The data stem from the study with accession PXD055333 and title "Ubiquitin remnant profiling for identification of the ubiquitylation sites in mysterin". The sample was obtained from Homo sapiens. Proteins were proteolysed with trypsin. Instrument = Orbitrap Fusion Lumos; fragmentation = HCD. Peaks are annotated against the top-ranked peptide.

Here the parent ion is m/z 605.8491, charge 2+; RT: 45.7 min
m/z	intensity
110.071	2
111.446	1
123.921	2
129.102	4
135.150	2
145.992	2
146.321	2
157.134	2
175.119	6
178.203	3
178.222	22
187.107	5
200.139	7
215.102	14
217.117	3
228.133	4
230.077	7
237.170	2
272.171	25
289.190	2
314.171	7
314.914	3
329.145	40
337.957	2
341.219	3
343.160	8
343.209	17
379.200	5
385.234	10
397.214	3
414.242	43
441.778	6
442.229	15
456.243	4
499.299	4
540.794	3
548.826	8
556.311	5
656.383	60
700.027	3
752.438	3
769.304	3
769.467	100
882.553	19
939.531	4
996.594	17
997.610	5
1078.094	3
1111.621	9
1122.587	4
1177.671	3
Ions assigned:
y1 175.119
y2 272.171
y3 343.209
y4 414.242
y5 656.383
y6 769.467
y6^2 385.234
y7 882.553
y7^2 441.778
y8 996.594
y9 1111.621
y9^2 556.311
b2 215.102
b3 329.145
b4 442.229
b8 939.531
y6-17 752.438
a2 187.107
internal NI-28 200.139
internal NI 228.133
internal DN 230.077
internal NII 341.219
internal DNI 343.160
internal DNII 456.243
Match: VDNIIK[GG]AAPR (confident)
Elemental formula: C52H91N17O16
Theoretical neutral mass: 1209.6830 Da
Precursor mass error: +0.6 ppm
Matched intensity: 81%
Protein's organism: Homo sapiens
Stretches of unproven order: none